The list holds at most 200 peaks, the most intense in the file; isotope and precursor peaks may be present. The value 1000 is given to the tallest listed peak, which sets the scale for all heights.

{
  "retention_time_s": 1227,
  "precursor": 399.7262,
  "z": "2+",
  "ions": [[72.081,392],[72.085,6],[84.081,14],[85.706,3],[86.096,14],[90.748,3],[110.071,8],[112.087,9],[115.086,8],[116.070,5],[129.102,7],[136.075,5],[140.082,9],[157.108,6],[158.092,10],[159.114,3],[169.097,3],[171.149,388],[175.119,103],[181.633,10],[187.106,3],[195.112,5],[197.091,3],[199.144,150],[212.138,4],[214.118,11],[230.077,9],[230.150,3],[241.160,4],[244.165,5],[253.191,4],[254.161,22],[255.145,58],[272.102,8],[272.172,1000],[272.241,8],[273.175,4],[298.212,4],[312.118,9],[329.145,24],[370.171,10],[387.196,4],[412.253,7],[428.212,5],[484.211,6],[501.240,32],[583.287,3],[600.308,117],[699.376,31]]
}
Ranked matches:
#1 VVVNDPR	firm, 99%
Mods: none
Formula: C34H59N11O11
Explained intensity: 94%
Backbone bonds with an ion: 6 of 6
Observed mass: 797.438 Da
Order not shown by the fragments: none
Identified fragments: 175.119: y1+ +R | 272.172: y2+ +P | 387.196: y3+ +D | 501.240: y4+ +N | 600.308: y5+ +V | 699.376: y6+ +V | 199.144: b2+ +VV | 298.212: b3+ +V | 412.253: b4+ +N | 157.108: y1-H2O+ | 158.092: y1-NH3+ | 254.161: y2-H2O+ | 255.145: y2-NH3+ | 370.171: y3-NH3+ | 484.211: y4-NH3+ | 583.287: y5-NH3+ | 171.149: a2+ | 214.118: int(VN) | 230.077: int(ND) | 329.145: int(VND) | 428.212: int(VVND) | 72.081: Imm-V | 112.087: Imm-R-NH3 | 273.175: y2+ isotope

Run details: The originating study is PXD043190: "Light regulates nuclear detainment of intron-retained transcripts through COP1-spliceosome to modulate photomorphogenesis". The sample derives from Arabidopsis thaliana. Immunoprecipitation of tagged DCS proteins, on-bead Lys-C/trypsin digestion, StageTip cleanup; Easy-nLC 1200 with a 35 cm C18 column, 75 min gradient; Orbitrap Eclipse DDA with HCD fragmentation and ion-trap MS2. Sample conditions: genotype: DCS2 overexpression (YFP tag); treatment: immunoprecipitation bait DCS2 (YFP tag). Enzyme: trypsin. Fragmented using HCD.